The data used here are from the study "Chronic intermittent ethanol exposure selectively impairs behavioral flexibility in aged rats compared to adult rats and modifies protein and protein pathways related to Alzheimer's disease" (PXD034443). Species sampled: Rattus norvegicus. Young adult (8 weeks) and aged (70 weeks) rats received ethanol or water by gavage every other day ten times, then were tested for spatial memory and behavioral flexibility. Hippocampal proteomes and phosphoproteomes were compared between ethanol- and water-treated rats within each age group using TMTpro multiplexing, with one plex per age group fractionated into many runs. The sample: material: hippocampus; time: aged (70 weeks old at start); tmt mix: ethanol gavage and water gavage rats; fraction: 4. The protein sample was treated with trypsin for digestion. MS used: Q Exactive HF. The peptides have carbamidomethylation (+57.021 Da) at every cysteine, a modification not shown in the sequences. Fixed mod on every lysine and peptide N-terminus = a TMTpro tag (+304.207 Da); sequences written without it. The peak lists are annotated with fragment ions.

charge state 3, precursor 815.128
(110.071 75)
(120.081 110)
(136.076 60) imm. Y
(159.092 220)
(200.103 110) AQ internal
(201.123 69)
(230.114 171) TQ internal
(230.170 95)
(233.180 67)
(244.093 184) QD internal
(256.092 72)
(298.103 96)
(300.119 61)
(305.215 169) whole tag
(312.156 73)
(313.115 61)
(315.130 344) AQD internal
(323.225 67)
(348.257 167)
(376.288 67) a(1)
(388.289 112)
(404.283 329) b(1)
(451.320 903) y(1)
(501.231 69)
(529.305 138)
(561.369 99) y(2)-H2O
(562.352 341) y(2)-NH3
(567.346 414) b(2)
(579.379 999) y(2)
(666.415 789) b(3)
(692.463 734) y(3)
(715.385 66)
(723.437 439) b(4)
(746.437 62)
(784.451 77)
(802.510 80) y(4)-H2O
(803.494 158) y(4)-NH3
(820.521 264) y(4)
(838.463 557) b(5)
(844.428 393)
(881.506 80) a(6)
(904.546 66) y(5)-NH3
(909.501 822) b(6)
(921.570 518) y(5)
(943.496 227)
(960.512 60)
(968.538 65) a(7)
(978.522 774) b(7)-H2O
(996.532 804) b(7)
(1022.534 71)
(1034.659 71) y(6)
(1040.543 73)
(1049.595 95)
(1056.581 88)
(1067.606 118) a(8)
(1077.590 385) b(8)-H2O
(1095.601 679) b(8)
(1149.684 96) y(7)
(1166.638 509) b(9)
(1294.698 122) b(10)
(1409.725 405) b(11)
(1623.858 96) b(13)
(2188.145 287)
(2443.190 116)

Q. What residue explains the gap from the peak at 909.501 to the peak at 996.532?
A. The gap is 87.031, which matches serine (S), residue mass 87.032.

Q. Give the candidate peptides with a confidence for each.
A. VYVGN[Deamidated]ASVAQDITQLQK (0.99)

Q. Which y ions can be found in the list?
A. y1, y2, y3, y4, y5, y6 and y7.

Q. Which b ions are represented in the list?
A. b1, b2, b3, b4, b5, b6, b7, b8, b9, b10, b11 and b13.